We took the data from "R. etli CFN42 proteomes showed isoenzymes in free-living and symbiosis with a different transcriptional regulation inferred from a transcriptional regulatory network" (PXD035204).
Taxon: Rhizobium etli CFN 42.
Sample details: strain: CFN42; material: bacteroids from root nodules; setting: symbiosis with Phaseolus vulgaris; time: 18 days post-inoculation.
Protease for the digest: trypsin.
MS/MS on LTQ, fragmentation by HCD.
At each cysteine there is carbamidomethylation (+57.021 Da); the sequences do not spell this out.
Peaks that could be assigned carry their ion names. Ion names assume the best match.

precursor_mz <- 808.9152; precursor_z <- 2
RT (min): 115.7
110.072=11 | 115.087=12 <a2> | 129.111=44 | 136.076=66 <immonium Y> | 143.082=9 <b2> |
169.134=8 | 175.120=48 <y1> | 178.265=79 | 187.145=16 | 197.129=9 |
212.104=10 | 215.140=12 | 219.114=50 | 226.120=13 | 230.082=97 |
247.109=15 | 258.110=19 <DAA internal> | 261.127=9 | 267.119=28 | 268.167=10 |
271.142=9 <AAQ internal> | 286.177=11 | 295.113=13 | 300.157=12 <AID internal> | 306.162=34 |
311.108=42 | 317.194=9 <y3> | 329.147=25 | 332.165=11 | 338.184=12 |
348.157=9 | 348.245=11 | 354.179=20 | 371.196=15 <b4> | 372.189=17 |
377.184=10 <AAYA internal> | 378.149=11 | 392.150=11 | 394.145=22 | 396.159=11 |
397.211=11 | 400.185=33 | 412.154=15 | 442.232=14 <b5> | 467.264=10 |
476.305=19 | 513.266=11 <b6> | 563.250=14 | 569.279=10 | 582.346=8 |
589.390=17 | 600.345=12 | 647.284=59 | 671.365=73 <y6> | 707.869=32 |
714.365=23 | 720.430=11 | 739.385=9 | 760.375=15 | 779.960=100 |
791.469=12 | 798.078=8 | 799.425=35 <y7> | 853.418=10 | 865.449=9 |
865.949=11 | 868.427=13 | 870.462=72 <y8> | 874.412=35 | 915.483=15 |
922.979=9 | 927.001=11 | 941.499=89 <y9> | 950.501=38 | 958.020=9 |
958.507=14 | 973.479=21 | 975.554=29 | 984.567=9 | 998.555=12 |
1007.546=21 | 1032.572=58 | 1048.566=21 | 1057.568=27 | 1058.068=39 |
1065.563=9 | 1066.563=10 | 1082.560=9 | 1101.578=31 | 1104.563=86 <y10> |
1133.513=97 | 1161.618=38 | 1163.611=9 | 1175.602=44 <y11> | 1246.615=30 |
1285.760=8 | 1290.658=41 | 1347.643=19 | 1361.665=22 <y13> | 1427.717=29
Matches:
  AAIDAAYAAQPAWAAR 99%
Modifications: none
Monoisotopic mass: 1615.8107 Da
Error: +3.2 ppm
Intensity explained: 26%
From protein: Succinate-semialdehyde dehydrogenase protein (gabDch, Q2KE18)
Protein positions: 62-77